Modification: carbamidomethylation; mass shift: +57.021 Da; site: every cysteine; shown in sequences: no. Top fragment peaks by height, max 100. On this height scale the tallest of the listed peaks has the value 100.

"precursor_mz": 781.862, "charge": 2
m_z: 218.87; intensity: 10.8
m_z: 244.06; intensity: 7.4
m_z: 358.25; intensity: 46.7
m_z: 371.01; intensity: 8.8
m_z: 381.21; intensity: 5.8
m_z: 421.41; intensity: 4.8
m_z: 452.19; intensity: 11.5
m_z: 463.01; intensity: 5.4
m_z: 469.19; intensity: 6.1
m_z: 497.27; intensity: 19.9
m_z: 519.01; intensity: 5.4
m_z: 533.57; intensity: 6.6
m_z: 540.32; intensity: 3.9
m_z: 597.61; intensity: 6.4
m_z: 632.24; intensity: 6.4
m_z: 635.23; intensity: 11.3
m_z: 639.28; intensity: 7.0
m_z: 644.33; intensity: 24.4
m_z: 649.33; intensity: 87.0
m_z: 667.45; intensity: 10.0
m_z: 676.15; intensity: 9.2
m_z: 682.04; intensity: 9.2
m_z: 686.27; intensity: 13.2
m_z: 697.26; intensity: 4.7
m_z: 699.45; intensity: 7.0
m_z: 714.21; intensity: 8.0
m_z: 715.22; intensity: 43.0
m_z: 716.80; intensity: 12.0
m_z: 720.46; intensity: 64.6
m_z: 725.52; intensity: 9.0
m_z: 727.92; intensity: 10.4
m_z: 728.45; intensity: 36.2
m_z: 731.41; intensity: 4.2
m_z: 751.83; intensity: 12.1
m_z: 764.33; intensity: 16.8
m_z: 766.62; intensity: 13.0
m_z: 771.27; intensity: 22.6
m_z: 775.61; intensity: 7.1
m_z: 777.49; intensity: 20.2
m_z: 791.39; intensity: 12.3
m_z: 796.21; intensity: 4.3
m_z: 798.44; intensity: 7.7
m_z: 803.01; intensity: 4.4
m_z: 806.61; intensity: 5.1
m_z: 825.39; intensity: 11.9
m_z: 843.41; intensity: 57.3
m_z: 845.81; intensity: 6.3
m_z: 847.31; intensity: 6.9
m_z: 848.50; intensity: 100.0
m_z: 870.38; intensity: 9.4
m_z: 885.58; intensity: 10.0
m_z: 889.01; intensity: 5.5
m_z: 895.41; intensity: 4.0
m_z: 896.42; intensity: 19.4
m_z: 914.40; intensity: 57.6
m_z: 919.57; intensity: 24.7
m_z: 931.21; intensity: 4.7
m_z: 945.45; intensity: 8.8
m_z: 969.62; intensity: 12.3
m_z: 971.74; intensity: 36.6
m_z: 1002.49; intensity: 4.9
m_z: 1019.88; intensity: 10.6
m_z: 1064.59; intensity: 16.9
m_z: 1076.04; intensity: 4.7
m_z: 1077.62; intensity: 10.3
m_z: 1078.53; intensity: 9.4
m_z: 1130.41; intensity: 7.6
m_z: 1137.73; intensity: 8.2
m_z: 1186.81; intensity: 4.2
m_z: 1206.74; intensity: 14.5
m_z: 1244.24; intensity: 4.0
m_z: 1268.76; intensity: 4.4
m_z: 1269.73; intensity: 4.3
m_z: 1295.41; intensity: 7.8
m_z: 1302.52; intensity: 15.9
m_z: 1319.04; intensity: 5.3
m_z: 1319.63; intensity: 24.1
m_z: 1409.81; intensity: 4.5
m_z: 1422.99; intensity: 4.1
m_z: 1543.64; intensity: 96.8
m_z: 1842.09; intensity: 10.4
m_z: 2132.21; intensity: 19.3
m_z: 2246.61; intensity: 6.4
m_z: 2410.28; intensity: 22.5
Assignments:
358.25  y3
649.33  y5
720.46  y6
791.39  y7
848.50  y8
919.57  y9
1137.73  y11
1268.76  y12
635.23  y12++
497.27  b4
644.33  b5
715.22  b6
843.41  b8
914.40  b9
1077.62  b10
1319.63  b12
632.24  y5-NH3
697.26  b6-H2O
825.39  b8-H2O
896.42  b9-H2O
1302.52  b12-NH3
1269.73  y12 iso1
Best hit: YMMAFAGAAYQNPK [secure]
Modified residues: none; Elemental formula: C71H103N17O19S2; Calculated monoisotopic mass: 1561.7058 Da; Matched intensity: 49%; Bonds covered: 11 of 13; Protein: Glutaconyl-CoA decarboxylase, subunit alpha (gcdA, A0A975BV09); Protein positions: 548-561; Taxon: Desulfonema magnum; Neutral mass: 1561.709 Da; Stretches of unproven order: Y1-M2, P13-K14

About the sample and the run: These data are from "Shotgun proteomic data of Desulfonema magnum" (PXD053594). Derived from Desulfonema magnum str. Montpellier. Sample conditions: material: cells; medium: propionate; extract: whole-cell lysate, in-solution tryptic digest (shotgun). Protease used: trypsin. The instrument in this experiment was Bruker Daltonics amaZon series. MS2 resolution: low (0.5 m/z tolerance).